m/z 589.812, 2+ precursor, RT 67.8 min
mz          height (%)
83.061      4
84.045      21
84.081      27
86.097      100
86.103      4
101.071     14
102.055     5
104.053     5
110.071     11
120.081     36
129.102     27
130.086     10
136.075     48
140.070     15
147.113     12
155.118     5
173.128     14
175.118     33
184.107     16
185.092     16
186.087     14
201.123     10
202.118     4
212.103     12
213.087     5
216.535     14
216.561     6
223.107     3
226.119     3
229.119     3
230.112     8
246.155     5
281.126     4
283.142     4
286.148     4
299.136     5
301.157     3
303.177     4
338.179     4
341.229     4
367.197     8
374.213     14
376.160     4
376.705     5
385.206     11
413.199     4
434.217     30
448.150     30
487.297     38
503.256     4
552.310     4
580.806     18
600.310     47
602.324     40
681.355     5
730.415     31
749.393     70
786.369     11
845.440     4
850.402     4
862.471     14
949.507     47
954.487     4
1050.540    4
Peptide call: QTSIFDLAQR (0.99)
Molecular formula: C51H83N15O17 | Intensity explained: 52% | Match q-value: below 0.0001 | Source protein: Putative ABC transporter ATP-binding protein SMU_1934c (sdcBA, Q93D97) | Residues: 528-537 | Observed mass: 1177.609 Da | Order not shown by the fragments: Q1-T2
Ions assigned: {"84.045": "imm Q-NH3", "86.097": "imm L/I", "101.071": "a1+", "120.081": "imm F", "173.128": "internal SI-CO", "175.118": "y1+", "201.123": "internal SI", "202.118": "a2+", "212.103": "b2-H2O+", "213.087": "b2-NH3+", "229.119": "internal DL", "230.112": "b2+", "286.148": "y2-NH3+", "299.136": "b3-H2O+", "303.177": "y2+", "374.213": "y3+", "413.199": "b4-NH3+", "487.297": "y4+", "580.806": "parent-H2O++", "602.324": "y5+", "749.393": "y6+", "862.471": "y7+", "949.507": "y8+"}

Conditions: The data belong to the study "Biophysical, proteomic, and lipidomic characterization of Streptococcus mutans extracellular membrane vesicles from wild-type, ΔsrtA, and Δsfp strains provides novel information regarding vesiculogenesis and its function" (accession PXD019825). The sample was sourced from Streptococcus mutans serotype C. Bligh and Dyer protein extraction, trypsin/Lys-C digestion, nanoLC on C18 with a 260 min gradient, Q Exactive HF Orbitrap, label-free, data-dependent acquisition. The sample: material: cytoplasmic membrane; medium: Terleckyj defined medium; genotype: srtA deletion. Proteolytic enzyme: trypsin. Acquired on Q Exactive HF.